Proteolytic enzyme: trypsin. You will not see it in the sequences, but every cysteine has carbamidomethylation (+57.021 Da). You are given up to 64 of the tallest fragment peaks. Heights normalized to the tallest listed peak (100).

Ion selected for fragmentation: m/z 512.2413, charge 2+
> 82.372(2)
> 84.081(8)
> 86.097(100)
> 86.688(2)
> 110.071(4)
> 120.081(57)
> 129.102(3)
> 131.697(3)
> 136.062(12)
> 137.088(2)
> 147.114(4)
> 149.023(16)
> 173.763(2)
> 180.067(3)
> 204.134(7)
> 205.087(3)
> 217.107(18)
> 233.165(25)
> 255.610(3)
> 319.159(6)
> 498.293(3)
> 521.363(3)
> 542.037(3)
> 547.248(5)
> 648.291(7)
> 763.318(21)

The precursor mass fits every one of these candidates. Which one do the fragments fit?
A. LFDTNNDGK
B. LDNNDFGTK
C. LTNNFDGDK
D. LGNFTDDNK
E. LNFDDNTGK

The answer is A.

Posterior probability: 0.99
Peak identities:
- 84.08: imm. K-NH3
- 86.10: imm. L/I
- 120.08: imm. F
- 129.10: y1-H2O
- 147.11: y1
- 204.13: y2
- 217.11: y4²⁺
- 233.17: a2
- 319.16: y3
- 547.25: y5
- 648.29: y6
- 763.32: y7